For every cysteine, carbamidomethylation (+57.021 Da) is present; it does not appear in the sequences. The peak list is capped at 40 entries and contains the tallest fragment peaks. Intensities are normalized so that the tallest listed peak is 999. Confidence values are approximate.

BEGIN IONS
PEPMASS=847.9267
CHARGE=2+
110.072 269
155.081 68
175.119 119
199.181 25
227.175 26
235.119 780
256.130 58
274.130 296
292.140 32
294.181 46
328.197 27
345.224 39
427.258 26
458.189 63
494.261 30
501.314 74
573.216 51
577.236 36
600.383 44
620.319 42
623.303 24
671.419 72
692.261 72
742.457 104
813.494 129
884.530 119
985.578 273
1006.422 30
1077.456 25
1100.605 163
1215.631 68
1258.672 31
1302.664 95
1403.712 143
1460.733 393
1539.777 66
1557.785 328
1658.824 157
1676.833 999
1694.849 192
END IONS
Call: HPGTSDDTAAAAVGVGLR, 0.99
Molecular formula: C70H115N23O26
Calculated mass: 1693.8384 Da
Precursor mass error: +0.3 ppm
Explained intensity: 75%
Cleavages seen: 15 of 17
Ions assigned: 110.07: imm. H, 155.08: int(PG), 175.12: y1, 235.12: b2, 256.13: int(PGT), 274.13: b3-H2O, 292.14: b3, 328.20: y3-NH3, 345.22: y3, 458.19: int(PGTSD), 501.31: y5, 573.22: int(PGTSDD), 577.24: b6-H2O, 600.38: y6, 671.42: y7, 692.26: b7-H2O, 742.46: y8, 813.49: y9, 884.53: y10, 985.58: y11, 1006.42: b11-H2O, 1077.46: b12-H2O, 1100.61: y12, 1215.63: y13, 1302.66: y14, 1403.71: y15, 1460.73: y16, 1539.78: y17-H2O, 1557.79: y17, 1694.85: prec

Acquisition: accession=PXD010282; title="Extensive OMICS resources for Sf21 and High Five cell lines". The study's record names Spodoptera frugiperda and Trichoplusia ni. Experimental condition: strain: Sf21; material: cells; extract: tryptic peptides, high pH reversed-phase prefractionated; method: MaxQuant Andromeda peak list, HCD FTMS. The sample was digested using trypsin. Peaks come from MaxQuant's processed lists, in which most multiply charged fragments are given as 1+.